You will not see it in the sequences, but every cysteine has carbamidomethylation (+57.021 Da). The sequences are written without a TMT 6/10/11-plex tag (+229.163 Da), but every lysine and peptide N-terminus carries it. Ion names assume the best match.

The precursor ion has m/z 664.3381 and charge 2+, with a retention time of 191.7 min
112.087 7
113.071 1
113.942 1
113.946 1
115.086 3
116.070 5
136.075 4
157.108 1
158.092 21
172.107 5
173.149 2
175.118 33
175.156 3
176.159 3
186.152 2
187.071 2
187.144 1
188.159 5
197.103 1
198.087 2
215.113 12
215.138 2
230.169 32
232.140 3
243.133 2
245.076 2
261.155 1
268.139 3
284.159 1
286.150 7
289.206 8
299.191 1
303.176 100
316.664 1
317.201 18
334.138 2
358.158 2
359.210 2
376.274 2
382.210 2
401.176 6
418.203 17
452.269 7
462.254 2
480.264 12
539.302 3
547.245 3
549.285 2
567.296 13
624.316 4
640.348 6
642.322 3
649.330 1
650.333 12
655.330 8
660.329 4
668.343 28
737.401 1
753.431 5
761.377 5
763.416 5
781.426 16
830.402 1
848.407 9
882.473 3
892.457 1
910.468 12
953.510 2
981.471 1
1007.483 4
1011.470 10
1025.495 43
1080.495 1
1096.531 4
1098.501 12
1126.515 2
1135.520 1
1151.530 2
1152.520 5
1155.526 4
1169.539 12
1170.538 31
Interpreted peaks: 112.087 [imm(R-17)], 136.075 [imm(Y)], 157.108 [y1-18], 158.092 [y1-17], 175.118 [y1], 187.071 [int DA], 187.144 [int TL-28], 215.113 [y2-17], 215.138 [int TL], 230.169 [whole tag], 232.140 [y2], 243.133 [int LE], 245.076 [int ED], 286.150 [y3-17], 289.206 [a1], 303.176 [y3], 317.201 [b1], 358.158 [int LED], 401.176 [y4-17], 418.203 [y4], 452.269 [a2], 462.254 [b2-18], 480.264 [b2], 539.302 [a3], 547.245 [y5], 549.285 [b3-18], 567.296 [b3], 640.348 [a4], 642.322 [y6-18], 650.333 [b4-18], 655.330 [prec-18(2+)], 660.329 [y6], 668.343 [b4], 753.431 [a5], 761.377 [y7], 763.416 [b5-18], 781.426 [b5], 830.402 [y8-18], 848.407 [y8], 882.473 [a6], 892.457 [b6-18], 910.468 [b6], 1007.483 [b7-18], 1011.470 [y9], 1025.495 [b7], 1096.531 [b8]
Best match: SYSTLEDAGR
Certainty: 99%
Alternatives: none close
Modifications: only the fixed ones; Precursor error: -0.2 ppm; Bonds covered: 9 of 9; Source protein: Uncharacterized protein (CHLRE_14g612250v5, A0A2K3CXB9); Residues: 28-37; Taxon: Chlamydomonas reinhardtii; Measured neutral mass: 1326.662 Da; Residues the ladder does not order: none

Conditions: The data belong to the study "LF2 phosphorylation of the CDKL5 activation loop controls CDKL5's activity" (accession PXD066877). Sample from Chlamydomonas reinhardtii. The sample: method: TMT 6-plex, Q Exactive Plus. The digestion used trypsin. MS/MS fragmentation: HCD.